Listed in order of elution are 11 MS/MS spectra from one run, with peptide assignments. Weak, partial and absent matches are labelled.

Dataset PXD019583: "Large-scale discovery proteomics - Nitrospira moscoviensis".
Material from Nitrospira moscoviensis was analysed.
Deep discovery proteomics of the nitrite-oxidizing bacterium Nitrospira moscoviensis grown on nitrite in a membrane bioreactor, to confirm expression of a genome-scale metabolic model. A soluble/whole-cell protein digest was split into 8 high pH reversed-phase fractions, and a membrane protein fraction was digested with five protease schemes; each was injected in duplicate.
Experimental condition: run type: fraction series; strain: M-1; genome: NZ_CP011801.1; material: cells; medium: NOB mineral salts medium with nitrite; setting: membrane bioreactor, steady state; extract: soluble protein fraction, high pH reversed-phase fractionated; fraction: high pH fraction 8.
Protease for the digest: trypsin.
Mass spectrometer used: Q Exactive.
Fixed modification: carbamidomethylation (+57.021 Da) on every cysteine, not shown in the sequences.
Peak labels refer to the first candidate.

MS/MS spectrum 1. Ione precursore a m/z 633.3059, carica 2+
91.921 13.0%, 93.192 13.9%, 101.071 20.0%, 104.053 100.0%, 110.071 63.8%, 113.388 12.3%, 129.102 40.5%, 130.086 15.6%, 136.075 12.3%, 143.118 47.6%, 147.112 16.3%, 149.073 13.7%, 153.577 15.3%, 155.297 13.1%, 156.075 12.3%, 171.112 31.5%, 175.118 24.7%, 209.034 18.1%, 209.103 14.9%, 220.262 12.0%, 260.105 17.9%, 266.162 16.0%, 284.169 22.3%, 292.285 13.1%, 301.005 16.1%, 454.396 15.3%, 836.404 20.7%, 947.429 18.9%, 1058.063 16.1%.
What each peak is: {"Imm-Q": 101.071, "Imm-M": 104.053, "Imm-H": 110.071, "y1-18": 129.102, "y1-17": 130.086, "Imm-Y": 136.075, "a2": 143.118, "y1": 147.112, "b2": 171.112, "MQ internal": 260.105, "y2-18": 266.162, "y2": 284.169, "y6": 836.404, "y7-17": 947.429}
Interpretation: GLMQFNQYHK (probable)
Modifications: none
Bond coverage: 4 of 9
Species: Nitrospira moscoviensis
Order not fixed by the main ion series: G1-L2, M3-Q4, F5-Y8

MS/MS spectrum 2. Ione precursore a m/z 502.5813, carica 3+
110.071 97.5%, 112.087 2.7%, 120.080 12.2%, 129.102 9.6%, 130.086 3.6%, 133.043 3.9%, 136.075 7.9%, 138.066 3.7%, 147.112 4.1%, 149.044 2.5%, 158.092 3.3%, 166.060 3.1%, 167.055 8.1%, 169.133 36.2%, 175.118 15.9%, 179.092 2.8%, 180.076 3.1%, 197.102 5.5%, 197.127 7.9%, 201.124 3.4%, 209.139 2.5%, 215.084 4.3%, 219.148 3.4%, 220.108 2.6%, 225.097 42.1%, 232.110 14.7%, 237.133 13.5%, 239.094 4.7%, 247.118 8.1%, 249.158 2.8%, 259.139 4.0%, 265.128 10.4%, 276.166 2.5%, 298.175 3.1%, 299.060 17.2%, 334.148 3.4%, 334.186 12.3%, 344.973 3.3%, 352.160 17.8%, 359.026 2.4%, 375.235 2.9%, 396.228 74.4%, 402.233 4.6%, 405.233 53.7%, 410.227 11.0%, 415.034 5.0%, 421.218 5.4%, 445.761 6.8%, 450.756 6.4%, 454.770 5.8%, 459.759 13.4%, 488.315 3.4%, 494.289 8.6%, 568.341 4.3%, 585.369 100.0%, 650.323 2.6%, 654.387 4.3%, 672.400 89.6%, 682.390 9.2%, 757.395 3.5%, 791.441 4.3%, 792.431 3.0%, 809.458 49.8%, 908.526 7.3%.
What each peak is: {"Imm-H": 110.071, "Imm-F": 120.080, "y1-18": 129.102, "y1-17": 130.086, "a1": 133.043, "Imm-Y": 136.075, "y1": 147.112, "y2-17": 201.124, "a2": 232.110, "y4": 402.233}
Interpretation: CVYLFHHFPSAK (uncertain)

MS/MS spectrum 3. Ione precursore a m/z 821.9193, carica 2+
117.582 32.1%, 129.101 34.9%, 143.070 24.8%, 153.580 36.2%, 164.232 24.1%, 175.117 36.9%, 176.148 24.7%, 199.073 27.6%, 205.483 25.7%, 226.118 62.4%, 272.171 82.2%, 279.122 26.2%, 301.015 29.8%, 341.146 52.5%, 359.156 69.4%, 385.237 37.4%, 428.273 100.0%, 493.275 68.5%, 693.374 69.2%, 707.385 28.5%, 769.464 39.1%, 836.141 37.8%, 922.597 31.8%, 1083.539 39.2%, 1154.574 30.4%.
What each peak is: {"y1": 175.117, "y2": 272.171, "b4-18": 341.146, "b4": 359.156, "y3": 428.273, "y8^2": 493.275, "y12^2": 693.374, "y6": 769.464, "y9-17": 1083.539, "y10-17": 1154.574}
Interpretation: AADTIADTDLIDRPR (secure)
Modifications: none
Bond coverage: 7 of 14
Species: Nitrospira moscoviensis
Order not fixed by the main ion series: A1-D3, I5-D7, T8-D9, L10-D12

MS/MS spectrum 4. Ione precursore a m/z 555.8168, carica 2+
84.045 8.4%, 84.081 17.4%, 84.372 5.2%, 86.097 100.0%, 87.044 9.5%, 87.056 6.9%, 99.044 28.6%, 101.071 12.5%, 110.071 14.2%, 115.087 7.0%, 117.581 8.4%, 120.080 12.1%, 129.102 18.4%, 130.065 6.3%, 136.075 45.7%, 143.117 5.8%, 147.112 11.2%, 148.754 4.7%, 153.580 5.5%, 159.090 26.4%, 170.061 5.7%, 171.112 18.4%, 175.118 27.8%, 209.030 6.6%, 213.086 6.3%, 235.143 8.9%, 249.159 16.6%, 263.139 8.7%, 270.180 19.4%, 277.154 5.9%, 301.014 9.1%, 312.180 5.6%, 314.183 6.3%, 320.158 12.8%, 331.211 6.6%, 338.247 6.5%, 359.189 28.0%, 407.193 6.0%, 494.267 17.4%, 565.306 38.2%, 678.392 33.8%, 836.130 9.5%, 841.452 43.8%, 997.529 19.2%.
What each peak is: {"Imm-L/I": 86.097, "Imm-Y": 136.075, "a2": 143.117, "b2": 171.112, "y1": 175.118, "VY-28 internal": 235.143, "YL-28 internal": 249.159, "VY internal": 263.139, "b3": 270.180, "YL internal": 277.154, "y3-17": 314.183, "GVY internal": 320.158, "y3": 331.211, "y4": 494.267, "y5": 565.306, "y6": 678.392, "y7": 841.452, "y9": 997.529}
Interpretation: LGVYLAYGVR (secure)
Modifications: none
Bond coverage: 8 of 9
Species: Nitrospira moscoviensis
Order not fixed by the main ion series: G8-V9

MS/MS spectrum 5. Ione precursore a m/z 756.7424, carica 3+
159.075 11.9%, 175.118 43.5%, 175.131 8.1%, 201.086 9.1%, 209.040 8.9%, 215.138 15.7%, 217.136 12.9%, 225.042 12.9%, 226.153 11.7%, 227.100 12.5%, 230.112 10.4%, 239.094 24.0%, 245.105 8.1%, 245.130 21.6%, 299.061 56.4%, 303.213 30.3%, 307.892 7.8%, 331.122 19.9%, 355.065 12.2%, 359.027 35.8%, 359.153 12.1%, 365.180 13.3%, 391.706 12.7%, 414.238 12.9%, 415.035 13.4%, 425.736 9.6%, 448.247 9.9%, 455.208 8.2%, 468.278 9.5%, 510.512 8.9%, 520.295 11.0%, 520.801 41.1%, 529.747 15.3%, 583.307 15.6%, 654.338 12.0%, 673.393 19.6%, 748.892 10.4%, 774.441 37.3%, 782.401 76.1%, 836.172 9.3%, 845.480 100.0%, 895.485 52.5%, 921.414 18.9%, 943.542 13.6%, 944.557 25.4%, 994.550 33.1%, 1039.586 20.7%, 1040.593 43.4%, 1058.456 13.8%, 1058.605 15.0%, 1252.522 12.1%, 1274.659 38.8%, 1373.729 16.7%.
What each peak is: {"y1": 175.118, "b2": 226.153, "PE internal": 227.100, "TQ internal": 230.112, "y2": 303.213, "SEN internal": 331.122, "b7^2": 391.706, "y3-18": 414.238, "b8^2": 448.247, "b4": 468.278, "y9-18^2": 520.801, "b5": 583.307, "b6": 654.338, "y5": 673.393, "y6": 774.441, "b7": 782.401, "y7": 845.480, "b8": 895.485, "y8": 944.557, "b9": 994.550, "y9-18": 1040.593, "y9": 1058.605, "y11": 1274.659, "y12": 1373.729}
Interpretation: KPELDAQLVSENVATQLEKR (secure)
Modifications: none
Bond coverage: 14 of 19
Species: Nitrospira moscoviensis
Order not fixed by the main ion series: K1-P2, E3-L4, S10-E11, Q16-E18

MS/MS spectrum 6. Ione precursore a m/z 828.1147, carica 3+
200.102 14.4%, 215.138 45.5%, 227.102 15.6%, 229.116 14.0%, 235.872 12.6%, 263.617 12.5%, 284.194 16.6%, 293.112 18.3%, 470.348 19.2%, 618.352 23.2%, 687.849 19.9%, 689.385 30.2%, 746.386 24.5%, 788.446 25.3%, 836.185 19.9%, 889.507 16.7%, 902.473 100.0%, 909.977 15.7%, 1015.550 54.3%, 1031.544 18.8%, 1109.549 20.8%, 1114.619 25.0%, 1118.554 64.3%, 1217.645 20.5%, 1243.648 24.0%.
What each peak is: {"a2": 215.138, "y5": 618.352, "y6": 689.385, "y7": 788.446, "y9": 1031.544, "y10": 1118.554, "y11": 1217.645}
Interpretation: EIKKPELDAQLVSENVATQLEK (probable)
Modifications: none
Bond coverage: 6 of 21
Species: Nitrospira moscoviensis
Order not fixed by the main ion series: E1-L11, E14-N15, T18-K22

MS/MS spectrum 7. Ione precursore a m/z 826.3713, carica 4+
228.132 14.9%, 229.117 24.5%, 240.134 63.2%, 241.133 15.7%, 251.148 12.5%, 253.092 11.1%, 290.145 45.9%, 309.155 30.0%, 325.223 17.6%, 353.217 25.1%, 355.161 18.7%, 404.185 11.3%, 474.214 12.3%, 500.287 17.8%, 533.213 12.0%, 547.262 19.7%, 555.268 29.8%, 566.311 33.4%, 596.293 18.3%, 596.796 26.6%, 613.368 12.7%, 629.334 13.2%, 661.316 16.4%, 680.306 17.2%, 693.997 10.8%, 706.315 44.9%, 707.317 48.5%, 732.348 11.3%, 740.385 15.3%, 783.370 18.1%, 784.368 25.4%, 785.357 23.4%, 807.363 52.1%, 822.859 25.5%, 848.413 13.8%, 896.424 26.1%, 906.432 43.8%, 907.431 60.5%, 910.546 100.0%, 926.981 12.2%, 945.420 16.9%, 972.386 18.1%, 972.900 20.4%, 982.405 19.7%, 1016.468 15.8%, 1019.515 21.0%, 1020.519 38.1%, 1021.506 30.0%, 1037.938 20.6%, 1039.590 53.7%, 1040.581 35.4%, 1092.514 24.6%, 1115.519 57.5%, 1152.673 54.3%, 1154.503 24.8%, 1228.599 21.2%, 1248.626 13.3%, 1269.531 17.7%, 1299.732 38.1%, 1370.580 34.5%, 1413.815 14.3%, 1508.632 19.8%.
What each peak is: {"b3": 228.132, "y4": 566.311, "y13^2": 822.859, "y7": 896.424, "y16-18^2": 972.386, "y17^2": 1037.938, "b11": 1115.519, "y9": 1154.503, "b12": 1228.599, "y10": 1269.531, "y11": 1370.580}
Interpretation: VAGFIHDFGGNILDSDHHTDEETNDFLMR (probable)
Modifications: none
Bond coverage: 9 of 28
Species: Nitrospira moscoviensis
Order not fixed by the main ion series: V1-G3, F4-N11, L13-D16, T23-D25, F26-R29

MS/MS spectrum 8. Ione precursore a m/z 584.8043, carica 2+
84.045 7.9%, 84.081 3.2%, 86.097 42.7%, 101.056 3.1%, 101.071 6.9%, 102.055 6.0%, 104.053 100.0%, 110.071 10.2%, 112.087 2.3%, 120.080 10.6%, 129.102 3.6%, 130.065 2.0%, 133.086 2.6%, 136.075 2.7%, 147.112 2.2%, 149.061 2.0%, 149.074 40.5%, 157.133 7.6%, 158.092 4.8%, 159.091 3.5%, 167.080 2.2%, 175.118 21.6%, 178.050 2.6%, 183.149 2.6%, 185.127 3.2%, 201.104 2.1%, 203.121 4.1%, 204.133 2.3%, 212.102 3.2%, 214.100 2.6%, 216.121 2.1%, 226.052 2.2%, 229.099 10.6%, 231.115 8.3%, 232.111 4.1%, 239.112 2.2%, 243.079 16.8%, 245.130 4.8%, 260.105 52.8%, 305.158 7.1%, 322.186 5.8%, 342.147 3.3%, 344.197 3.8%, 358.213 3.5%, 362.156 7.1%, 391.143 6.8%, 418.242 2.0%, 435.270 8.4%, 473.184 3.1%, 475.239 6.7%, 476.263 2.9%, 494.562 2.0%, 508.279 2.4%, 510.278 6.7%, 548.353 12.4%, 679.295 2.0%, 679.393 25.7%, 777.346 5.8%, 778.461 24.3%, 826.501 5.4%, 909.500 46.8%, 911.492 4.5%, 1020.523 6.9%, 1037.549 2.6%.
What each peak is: {"Imm-Q-17": 84.045, "Imm-L/I": 86.097, "Imm-Q": 101.071, "Imm-M": 104.053, "Imm-R-17": 112.087, "Imm-F": 120.080, "y1-17": 158.092, "y1": 175.118, "MV-28 internal": 203.121, "MV internal": 231.115, "a2": 232.111, "b2-17": 243.079, "ML internal": 245.130, "b2": 260.105, "y2-17": 305.158, "y2": 322.186, "VML internal": 344.197, "MLI internal": 358.213, "MVM internal": 362.156, "b3": 391.143, "y3-17": 418.242, "y3": 435.270, "b4-17": 473.184, "MVML internal": 475.239, "y4": 548.353, "y5": 679.393, "y6": 778.461, "y7": 909.500, "y8-17": 1020.523, "y8": 1037.549}
Interpretation: MQMVMLIFR (secure)
Modifications: none
Bond coverage: 8 of 8
Species: Nitrospira moscoviensis
Order not fixed by the main ion series: none

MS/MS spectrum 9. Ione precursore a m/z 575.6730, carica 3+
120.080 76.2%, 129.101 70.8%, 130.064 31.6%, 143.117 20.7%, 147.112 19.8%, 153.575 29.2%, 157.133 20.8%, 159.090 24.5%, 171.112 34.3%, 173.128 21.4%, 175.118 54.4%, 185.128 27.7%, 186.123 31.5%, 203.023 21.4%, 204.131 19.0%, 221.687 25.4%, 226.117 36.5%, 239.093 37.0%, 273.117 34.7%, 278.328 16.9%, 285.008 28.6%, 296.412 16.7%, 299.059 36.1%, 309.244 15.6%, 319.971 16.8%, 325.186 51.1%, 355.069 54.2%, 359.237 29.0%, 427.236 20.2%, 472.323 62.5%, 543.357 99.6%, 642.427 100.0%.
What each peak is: {"y1": 175.118, "b2": 186.123, "PQV internal": 325.186, "y3": 359.237, "y4": 472.323, "y5": 543.357, "y6": 642.427}
Interpretation: GKPQVIEMTVVALLAR (probable)
Modifications: none
Bond coverage: 6 of 15
Species: Nitrospira moscoviensis
Order not fixed by the main ion series: G1-K2, P3-V10, L14-A15

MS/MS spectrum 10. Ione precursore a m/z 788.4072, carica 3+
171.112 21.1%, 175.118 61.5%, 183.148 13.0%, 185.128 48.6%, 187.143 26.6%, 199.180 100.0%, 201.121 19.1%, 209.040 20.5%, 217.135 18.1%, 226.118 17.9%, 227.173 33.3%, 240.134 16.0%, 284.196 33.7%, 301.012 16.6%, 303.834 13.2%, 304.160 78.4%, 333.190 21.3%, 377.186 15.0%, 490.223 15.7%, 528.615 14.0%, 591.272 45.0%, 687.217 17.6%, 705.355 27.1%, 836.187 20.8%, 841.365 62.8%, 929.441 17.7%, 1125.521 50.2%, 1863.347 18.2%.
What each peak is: {"IG internal": 171.112, "y1": 175.118, "a2": 199.180, "LS internal": 201.121, "b2": 227.173, "b3": 284.196, "y2": 304.160, "y4": 490.223, "y5": 591.272, "y7": 841.365, "y10": 1125.521}
Interpretation: LIGLLDKGEWLGNLSYTADER (probable)
Modifications: none
Bond coverage: 8 of 20
Species: Nitrospira moscoviensis
Order not fixed by the main ion series: L4-L11, G12-L14, S15-Y16, A18-D19

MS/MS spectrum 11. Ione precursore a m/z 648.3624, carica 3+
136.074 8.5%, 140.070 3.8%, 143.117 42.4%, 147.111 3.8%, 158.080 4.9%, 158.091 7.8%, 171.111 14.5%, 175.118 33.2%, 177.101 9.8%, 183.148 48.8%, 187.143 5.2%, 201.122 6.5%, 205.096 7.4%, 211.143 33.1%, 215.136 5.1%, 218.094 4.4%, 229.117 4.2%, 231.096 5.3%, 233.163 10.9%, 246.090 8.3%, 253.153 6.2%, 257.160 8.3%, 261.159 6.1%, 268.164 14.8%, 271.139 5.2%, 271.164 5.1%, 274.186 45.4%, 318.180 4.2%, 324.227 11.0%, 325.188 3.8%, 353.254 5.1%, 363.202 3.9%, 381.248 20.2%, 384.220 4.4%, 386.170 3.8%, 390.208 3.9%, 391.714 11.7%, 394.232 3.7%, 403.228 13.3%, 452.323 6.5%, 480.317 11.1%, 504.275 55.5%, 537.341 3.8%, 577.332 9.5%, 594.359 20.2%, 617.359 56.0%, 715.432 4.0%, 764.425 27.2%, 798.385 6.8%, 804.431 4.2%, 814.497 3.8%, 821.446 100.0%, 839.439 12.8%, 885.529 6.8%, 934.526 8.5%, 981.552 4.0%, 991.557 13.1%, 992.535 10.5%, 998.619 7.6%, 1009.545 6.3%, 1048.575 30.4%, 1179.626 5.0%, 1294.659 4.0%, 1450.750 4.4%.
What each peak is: {"a2": 143.117, "y1-17": 158.091, "b2": 171.111, "y1": 175.118, "GF-28 internal": 177.101, "IP-28 internal": 183.148, "LT-28 internal": 187.143, "EV-28 internal": 201.122, "GF internal": 205.096, "IP internal": 211.143, "LT internal": 215.136, "NM-28 internal": 218.094, "EV internal": 229.117, "TE internal": 231.096, "FL-28 internal": 233.163, "NM internal": 246.090, "y2-17": 257.160, "FL internal": 261.159, "b3": 268.164, "GVN internal": 271.139, "y2": 274.186, "LGF internal": 318.180, "IPI internal": 324.227, "a4": 353.254, "b4": 381.248, "LGVN internal": 384.220, "y3": 403.228, "PILGV internal": 480.317, "y4": 504.275, "PILGVN internal": 594.359, "y5": 617.359, "y6": 764.425, "y7": 821.446, "y8": 934.526, "a11": 981.552, "y9": 991.557, "b11": 1009.545, "y10": 1048.575}
Interpretation: GIPILGVNMGGLGFLTEVR (secure)
Modifications: none
Bond coverage: 13 of 18
Species: Nitrospira moscoviensis
Order not fixed by the main ion series: G1-I2, L5-M9